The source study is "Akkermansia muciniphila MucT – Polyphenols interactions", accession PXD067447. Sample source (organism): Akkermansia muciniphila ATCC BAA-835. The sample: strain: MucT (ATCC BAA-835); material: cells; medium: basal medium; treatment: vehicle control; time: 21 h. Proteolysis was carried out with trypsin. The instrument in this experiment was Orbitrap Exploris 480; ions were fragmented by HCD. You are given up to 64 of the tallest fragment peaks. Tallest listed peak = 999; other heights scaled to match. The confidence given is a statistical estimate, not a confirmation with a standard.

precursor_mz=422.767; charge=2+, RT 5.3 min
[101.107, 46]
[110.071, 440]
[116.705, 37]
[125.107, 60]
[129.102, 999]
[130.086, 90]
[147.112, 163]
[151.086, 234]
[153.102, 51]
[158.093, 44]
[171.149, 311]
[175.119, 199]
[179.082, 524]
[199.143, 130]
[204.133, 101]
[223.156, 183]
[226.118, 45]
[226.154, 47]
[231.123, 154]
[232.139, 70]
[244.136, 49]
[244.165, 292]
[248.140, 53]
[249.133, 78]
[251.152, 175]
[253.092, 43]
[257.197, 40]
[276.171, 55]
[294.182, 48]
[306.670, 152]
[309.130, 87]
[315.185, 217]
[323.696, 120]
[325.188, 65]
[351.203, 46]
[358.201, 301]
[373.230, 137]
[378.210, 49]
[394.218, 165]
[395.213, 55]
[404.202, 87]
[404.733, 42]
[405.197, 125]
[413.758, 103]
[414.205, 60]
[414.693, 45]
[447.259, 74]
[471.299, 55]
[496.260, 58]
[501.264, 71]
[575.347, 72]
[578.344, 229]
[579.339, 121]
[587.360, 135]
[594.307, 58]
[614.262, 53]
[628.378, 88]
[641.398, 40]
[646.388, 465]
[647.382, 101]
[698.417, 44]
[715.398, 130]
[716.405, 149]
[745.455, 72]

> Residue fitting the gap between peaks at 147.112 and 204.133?
Gap of 57.021 observed, consistent with residue mass 57.021 for glycine (G).

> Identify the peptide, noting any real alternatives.
* VVAKKDGK [0.99]

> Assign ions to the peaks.
129.102 → y1-H2O
646.388 → y6
171.149 → a2
315.185 → y6-NH3^2+
147.112 → y1
373.230 → y7^2+
199.143 → b2
323.696 → y6^2+
413.758 → parent-H2O^2+
204.133 → y2
130.086 → y1-NH3
628.378 → y6-H2O
447.259 → y4
575.347 → y5
745.455 → y7
101.107 → Imm-K
698.417 → b7
641.398 → b6

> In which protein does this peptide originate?
Glycoside hydrolase family 2 sugar binding (Amuc_0290, B2UMS6), residues 850 to 857.